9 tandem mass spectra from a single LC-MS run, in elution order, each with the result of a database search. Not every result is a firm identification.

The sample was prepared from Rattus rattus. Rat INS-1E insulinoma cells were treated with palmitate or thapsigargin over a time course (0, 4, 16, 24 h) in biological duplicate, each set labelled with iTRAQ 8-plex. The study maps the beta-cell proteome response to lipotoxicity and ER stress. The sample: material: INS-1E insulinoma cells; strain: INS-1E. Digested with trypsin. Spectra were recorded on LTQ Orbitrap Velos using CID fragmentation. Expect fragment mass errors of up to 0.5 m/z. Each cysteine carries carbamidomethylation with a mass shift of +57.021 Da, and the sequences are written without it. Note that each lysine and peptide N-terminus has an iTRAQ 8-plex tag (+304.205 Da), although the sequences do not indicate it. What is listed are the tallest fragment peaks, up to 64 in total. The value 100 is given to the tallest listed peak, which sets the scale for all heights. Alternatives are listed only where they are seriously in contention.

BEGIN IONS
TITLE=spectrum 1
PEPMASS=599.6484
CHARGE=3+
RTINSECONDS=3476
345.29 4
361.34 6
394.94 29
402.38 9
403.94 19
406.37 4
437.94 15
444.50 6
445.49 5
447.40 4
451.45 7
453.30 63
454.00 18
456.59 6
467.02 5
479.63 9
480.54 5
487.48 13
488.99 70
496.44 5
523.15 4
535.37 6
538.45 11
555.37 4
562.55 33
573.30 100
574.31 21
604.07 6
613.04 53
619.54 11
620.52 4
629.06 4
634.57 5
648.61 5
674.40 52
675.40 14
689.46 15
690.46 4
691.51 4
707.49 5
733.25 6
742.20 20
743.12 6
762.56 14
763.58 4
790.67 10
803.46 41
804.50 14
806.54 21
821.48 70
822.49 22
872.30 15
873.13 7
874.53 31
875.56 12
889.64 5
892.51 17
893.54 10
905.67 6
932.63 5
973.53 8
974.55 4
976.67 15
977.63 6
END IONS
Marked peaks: y3 at 361.34, y5 at 573.30, y6 at 674.40, y7 at 821.48, y8 at 892.51, y9(2+) at 496.44, b1 at 406.37, b4 at 707.49, b5 at 806.54, b5(2+) at 403.94, b6 at 905.67, b6(2+) at 453.30, b7 at 976.67, b7(2+) at 488.99, b8(2+) at 562.55, b9(2+) at 613.04, y5-18 at 555.37, y7-18(2+) at 402.38, y8-18(2+) at 437.94, y9-18 at 973.53, y9-18(2+) at 487.48, b4-18 at 689.46, y5+i at 574.31, y6+i at 675.40, b4-18+i at 690.46, y7+i at 822.49, y8+i at 893.54, b7+i at 977.63
Sequences that fit: {"TTP[+15.9949]SVVAFTPDGER": "likely"}

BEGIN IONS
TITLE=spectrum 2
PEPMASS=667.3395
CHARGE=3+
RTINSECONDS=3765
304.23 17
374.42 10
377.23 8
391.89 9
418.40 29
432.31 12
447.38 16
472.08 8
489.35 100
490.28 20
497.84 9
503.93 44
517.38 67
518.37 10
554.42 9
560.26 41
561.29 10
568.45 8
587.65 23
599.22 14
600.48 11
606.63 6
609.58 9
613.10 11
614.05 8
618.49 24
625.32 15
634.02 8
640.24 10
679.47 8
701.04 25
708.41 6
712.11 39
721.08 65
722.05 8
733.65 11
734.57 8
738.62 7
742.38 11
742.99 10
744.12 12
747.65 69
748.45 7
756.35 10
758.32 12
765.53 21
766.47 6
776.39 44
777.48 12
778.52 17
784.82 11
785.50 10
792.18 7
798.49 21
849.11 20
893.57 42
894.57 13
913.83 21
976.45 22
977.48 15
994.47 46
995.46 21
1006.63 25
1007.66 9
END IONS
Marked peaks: y2 at 304.23, y3 at 432.31, y4 at 489.35, y5 at 560.26, y7 at 776.39, y8 at 994.47, y8(2+) at 497.84, y9(2+) at 554.42, y12(2+) at 742.38, y13(2+) at 792.18, b1 at 418.40, b2 at 517.38, b4 at 765.53, b5 at 893.57, b6 at 1006.63, b6(2+) at 503.93, b7(2+) at 613.10, b9(2+) at 721.08, b12(2+) at 849.11, b3-18 at 600.48, b9-18(2+) at 712.11, b10-18(2+) at 747.65, b3 or y10(2+) at 618.49, y4+i at 490.28, b2+i at 518.37, y5+i at 561.29, b4+i at 766.47, y7+i at 777.48, b5+i at 894.57, y8+i at 995.46, b6+i at 1007.66
Sequences that fit: {"LVTM[+15.9949]QIW[+31.9898]DTAGQER": "probable"}
Mods: oxidation on M4 and dioxidation on W7; Precursor error: -1.0 ppm; Explained intensity: 69%

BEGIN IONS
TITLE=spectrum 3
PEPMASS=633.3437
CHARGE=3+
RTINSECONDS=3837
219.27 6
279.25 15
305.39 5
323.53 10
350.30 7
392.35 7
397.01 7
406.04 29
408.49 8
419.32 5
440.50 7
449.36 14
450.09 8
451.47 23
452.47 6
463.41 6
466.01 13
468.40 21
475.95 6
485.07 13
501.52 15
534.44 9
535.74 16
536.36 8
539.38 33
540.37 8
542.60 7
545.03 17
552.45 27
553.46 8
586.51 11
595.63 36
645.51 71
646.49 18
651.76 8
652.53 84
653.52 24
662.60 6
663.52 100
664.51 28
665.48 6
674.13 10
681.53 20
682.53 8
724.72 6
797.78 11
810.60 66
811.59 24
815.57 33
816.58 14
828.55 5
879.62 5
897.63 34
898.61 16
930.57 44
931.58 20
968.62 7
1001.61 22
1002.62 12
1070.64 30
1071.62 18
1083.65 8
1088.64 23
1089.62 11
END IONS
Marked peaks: no assignments
Sequences that fit: not identified

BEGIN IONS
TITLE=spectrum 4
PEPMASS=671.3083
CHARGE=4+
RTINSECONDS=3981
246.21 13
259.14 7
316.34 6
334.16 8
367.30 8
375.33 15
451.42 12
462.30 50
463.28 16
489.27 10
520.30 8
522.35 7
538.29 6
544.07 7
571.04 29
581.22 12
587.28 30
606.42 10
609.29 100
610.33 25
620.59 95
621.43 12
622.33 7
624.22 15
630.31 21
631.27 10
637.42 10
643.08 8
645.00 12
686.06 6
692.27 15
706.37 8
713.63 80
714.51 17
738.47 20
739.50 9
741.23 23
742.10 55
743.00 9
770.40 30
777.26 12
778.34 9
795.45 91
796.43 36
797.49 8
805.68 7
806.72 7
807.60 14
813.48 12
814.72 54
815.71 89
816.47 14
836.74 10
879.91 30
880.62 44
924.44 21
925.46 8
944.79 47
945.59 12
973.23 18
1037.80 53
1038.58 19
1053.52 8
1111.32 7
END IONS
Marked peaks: y2 at 246.21, y3 at 375.33, y4 at 462.30, y5 at 609.29, y6 at 738.47, y7 at 795.45, y8 at 924.44, y9 at 1053.52, b5(2+) at 489.27, b6(2+) at 571.04, b7(2+) at 620.59, b9(2+) at 713.63, b10(2+) at 742.10, b11(2+) at 815.71, b12(2+) at 879.91, b13(2+) at 944.79, b14(2+) at 973.23, b15(2+) at 1037.80, b16(2+) at 1111.32, y4+i at 463.28, y5+i at 610.33, y6+i at 739.50, y7+i at 796.43, y8+i at 925.46
Sequences that fit: {"AFVHW[+31.9898]YVGEGM[+15.9949]EEGEFSEAR": "probable"}
Mods: dioxidation on W5 and oxidation on M11; Precursor error: +1.1 ppm; Explained intensity: 63%

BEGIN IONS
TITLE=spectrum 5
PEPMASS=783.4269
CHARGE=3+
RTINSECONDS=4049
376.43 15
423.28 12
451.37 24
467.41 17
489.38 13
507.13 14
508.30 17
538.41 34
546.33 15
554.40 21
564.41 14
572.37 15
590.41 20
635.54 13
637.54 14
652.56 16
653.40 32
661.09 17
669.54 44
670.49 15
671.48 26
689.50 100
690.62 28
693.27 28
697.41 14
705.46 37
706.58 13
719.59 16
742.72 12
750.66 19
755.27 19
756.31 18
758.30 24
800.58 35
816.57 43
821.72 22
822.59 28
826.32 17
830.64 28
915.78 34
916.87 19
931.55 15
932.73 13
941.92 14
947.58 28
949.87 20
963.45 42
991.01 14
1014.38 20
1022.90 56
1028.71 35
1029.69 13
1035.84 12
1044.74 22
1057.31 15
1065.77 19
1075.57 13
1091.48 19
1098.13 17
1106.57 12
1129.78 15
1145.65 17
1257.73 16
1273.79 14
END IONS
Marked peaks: no assignments
Sequences that fit: not identified

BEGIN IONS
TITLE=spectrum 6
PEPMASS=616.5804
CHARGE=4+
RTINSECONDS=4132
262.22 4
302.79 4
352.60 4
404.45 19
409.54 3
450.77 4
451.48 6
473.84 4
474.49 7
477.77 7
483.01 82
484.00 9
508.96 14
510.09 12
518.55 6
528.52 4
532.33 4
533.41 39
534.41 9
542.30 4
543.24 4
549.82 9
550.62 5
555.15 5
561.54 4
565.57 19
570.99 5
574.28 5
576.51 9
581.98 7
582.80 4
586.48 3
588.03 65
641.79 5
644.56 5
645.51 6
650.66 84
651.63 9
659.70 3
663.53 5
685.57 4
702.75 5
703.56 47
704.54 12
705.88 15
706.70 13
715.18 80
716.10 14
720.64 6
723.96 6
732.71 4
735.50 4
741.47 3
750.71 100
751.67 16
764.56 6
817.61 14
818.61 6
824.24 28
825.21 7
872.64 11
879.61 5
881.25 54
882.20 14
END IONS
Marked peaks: no assignments
Sequences that fit: unknown

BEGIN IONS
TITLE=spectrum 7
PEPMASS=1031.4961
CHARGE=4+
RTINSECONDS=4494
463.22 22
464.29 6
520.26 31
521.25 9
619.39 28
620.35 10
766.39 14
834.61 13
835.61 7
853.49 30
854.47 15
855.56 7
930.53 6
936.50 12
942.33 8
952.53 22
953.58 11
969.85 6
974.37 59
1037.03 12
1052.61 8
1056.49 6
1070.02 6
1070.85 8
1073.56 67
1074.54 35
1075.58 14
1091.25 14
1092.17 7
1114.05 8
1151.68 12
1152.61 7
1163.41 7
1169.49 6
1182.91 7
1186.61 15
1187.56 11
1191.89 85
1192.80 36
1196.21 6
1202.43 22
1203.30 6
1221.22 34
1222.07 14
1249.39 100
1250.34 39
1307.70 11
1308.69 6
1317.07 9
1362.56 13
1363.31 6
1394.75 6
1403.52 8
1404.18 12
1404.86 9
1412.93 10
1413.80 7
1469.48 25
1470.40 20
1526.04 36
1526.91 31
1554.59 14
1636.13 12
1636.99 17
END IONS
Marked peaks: y3 at 463.22, y4 at 520.26, y5 at 619.39, y6 at 766.39, y7 at 853.49, y9 at 1073.56, y10 at 1186.61, y34(3+) at 1221.22, b6 at 834.61, b7 at 1052.61, b8 at 1151.68, b10 at 1307.70, b11 at 1394.75, b19(2+) at 1070.02, b21(2+) at 1191.89, b22(2+) at 1249.39, b24(2+) at 1362.56, b25(2+) at 1412.93, b26(2+) at 1469.48, b27(2+) at 1526.04, b28(2+) at 1554.59, b29(2+) at 1636.13, y9-17 at 1056.49, y10-17 at 1169.49, y3+i at 464.29, y4+i at 521.25, y5+i at 620.35, b6+i at 835.61, y7+i at 854.47, y9+i at 1074.54, b8+i at 1152.61, y10+i at 1187.56, b10+i at 1308.69
Sequences that fit: {"GTNTGVW[+31.9898]VGVSGSEASEALSRDPETLLGYSM[+15.9949]VGCQR": "probable"}
Mods: dioxidation on W7 and oxidation on M31; Precursor error: -0.6 ppm; Explained intensity: 61%

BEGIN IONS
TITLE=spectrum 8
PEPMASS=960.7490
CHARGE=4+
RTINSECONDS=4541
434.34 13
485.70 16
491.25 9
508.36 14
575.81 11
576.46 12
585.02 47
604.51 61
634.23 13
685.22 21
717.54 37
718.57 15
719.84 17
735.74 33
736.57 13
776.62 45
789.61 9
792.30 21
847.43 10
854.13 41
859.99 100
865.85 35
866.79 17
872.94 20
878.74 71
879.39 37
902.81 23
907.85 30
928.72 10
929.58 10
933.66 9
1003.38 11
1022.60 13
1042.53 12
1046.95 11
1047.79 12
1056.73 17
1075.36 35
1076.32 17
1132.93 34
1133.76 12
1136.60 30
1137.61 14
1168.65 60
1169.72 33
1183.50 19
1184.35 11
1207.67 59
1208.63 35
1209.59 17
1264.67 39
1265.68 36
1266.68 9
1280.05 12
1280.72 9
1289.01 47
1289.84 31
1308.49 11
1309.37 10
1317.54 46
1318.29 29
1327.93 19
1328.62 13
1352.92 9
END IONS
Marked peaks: y2 at 508.36, y8 at 1168.65, y8(2+) at 585.02, y15(2+) at 1003.38, y17(2+) at 1075.36, y18(2+) at 1132.93, y21(2+) at 1289.01, y22(2+) at 1317.54, y22(3+) at 878.74, y23(2+) at 1352.92, b2 at 491.25, b4 at 717.54, b7 at 1022.60, b8 at 1136.60, b9 at 1207.67, b10 at 1264.67, b23-18(2+) at 1327.93, a3 at 576.46, b1 or y1-17 at 434.34, b3 or b9(2+) at 604.51, y16(2+) or b18-18(2+) at 1046.95, b4+i at 718.57, b8+i at 1137.61, y8+i at 1169.72, b9+i at 1208.63, b10+i at 1265.68
Sequences that fit: {"EGLLSM[+15.9949]ANAGPNTN[+0.9840]GSQFFITTVPTPHLDGK": "possible", "EGLLSM[+15.9949]ANAGPN[+0.9840]TNGSQFFITTVPTPHLDGK": "unlikely"}
The doubt is over which residue is modified.

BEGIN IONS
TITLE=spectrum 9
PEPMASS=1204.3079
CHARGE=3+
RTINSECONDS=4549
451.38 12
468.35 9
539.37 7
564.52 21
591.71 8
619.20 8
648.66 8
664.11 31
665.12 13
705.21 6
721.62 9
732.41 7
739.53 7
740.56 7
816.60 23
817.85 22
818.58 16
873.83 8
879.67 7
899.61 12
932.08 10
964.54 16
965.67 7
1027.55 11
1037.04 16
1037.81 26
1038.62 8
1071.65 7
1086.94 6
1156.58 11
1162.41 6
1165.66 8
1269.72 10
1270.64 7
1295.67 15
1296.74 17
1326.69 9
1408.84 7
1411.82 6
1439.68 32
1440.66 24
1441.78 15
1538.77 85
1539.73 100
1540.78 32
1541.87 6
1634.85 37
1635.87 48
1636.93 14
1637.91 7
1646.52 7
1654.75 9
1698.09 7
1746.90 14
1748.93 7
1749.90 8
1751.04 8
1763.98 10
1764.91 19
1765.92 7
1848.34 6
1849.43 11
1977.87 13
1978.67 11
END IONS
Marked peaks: y1 at 451.38, y2 at 564.52, y4 at 816.60, y9 at 1295.67, y9(2+) at 648.66, y10 at 1408.84, y10(2+) at 705.21, y12 at 1634.85, y13 at 1763.98, y14(2+) at 932.08, y16(2+) at 1037.04, y17(2+) at 1086.94, b1 at 468.35, b2 at 539.37, b4 at 739.53, b5 at 899.61, b6 at 1027.55, b8 at 1269.72, b9 at 1326.69, b9(2+) at 664.11, b10 at 1439.68, b11 at 1538.77, b12 at 1635.87, b13 at 1748.93, b16(2+) at 1037.81, y8-17 at 1165.66, y13-17 at 1746.90, a10 at 1411.82, b8+i at 1270.64, b10+i at 1440.66, b11+i at 1539.73, b12+i at 1636.93, b13+i at 1749.90
Sequences that fit: {"YASICQQNGIVPIVEPEILPD[-18.0106]GDHDLK": "possible", "YASICQQNGIVPIVEPEILPDGD[-18.0106]HDLK": "possible"}
The doubt is over which residue is modified.